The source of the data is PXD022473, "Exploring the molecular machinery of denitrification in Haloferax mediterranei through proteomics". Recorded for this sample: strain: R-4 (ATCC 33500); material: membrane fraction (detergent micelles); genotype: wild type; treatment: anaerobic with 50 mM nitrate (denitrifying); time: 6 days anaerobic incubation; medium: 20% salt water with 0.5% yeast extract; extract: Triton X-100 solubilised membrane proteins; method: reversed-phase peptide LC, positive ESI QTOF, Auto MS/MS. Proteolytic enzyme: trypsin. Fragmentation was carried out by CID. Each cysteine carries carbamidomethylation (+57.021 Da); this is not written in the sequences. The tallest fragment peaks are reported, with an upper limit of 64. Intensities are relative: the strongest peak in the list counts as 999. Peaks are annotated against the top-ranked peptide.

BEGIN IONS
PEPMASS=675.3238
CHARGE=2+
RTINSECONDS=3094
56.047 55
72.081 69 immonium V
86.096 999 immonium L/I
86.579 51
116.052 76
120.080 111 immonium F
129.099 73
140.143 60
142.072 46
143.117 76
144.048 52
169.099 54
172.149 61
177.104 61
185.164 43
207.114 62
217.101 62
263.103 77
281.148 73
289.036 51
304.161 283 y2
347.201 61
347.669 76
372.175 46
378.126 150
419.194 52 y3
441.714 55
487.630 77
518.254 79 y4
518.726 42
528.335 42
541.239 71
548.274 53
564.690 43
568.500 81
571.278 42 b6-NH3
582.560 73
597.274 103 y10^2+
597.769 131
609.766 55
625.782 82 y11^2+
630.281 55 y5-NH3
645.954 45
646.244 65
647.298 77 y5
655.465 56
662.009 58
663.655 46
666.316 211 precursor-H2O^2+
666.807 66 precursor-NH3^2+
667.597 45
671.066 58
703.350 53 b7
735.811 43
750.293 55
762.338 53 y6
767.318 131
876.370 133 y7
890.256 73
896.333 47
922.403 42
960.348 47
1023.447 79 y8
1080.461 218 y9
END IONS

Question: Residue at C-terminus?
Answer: Arginine, symbol R.

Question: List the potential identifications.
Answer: VGIGFNDEVDER
Confidence: 0.99